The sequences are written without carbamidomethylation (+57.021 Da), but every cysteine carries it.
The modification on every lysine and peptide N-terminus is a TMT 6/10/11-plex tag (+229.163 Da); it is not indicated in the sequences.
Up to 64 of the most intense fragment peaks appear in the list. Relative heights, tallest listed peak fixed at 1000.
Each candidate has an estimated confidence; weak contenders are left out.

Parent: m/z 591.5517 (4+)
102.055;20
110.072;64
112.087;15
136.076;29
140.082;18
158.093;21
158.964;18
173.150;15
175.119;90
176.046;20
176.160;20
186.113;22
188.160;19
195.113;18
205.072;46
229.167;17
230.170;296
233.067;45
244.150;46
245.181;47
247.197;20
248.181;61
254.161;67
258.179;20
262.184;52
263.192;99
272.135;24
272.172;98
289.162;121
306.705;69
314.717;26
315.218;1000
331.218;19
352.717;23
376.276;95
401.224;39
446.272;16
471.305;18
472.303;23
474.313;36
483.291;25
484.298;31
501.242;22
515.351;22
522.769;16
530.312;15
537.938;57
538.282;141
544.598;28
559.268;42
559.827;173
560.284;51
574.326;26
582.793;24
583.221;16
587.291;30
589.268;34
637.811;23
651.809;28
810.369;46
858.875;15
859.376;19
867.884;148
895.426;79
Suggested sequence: TAQRDNEEETTDDPRK (confident, 99%)
PTMs: only the fixed ones; Elemental formula: C90[13C]8H161N27[15N]2O38; Mass error: +0.4 ppm; Matched intensity: 51%; Cleavages seen: 9 of 15; Observed mass: 2362.178 Da; Stretches of unproven order: A2-Q3, R4-D5, N6-E7, T10-D12, P14-R15
Fragment ions:
102.055;20 (imm(E))
110.072;64 (?)
112.087;15 (imm(R-NH3))
136.076;29 (?)
140.082;18 (?)
158.093;21 (?)
158.964;18 (?)
173.150;15 (?)
175.119;90 (?)
176.046;20 (?)
176.160;20 (?)
186.113;22 (?)
188.160;19 (?)
195.113;18 (?)
205.072;46 (?)
229.167;17 (?)
230.170;296 (tag ion)
233.067;45 (?)
244.150;46 (?)
245.181;47 (?)
247.197;20 (?)
248.181;61 (?)
254.161;67 (internal PR)
258.179;20 (y2-NH3(2+))
262.184;52 (?)
263.192;99 (?)
272.135;24 (internal RD)
272.172;98 (?)
289.162;121 (?)
306.705;69 (y3-NH3(2+))
314.717;26 (?)
315.218;1000 (y3(2+))
331.218;19 (b1)
352.717;23 (?)
376.276;95 (y1)
401.224;39 (b5(2+))
446.272;16 (?)
471.305;18 (?)
472.303;23 (?)
474.313;36 (?)
483.291;25 (?)
484.298;31 (?)
501.242;22 (?)
515.351;22 (y2-NH3)
522.769;16 (b7(2+))
530.312;15 (b3)
537.938;57 (?)
538.282;141 (?)
544.598;28 (?)
559.268;42 (?)
559.827;173 (?)
560.284;51 (?)
574.326;26 (?)
582.793;24 (?)
583.221;16 (?)
587.291;30 (b8(2+))
589.268;34 (?)
637.811;23 (?)
651.809;28 (b9(2+))
810.369;46 (b12(2+))
858.875;15 (b13-H2O(2+))
859.376;19 (b13-NH3(2+))
867.884;148 (b13(2+))
895.426;79 (?)

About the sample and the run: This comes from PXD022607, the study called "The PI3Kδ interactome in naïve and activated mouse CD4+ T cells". Species sampled: Mus musculus. Affinity purification of biotin-tagged PI3K p110δ from primary mouse CD4+ T cells, compared with control purifications from BirA-only mice, identifies the p110δ interactome. Purifications from unstimulated and TCR-stimulated cells were compared, and the interactome of naïve CD4+ T cells was compared with that of IL-2-expanded T cell blasts. Three independent experiments were TMT10plex-labelled and pooled. Conditions of this sample: material: CD4+ T cell blasts; extract: streptavidin affinity purification; mixed: p110δ-AviTag vs control pull-down, unstimulated vs TCR-stimulated. Enzyme used for proteolysis: trypsin. Instrument used: Q Exactive Plus. Fragmentation used: HCD.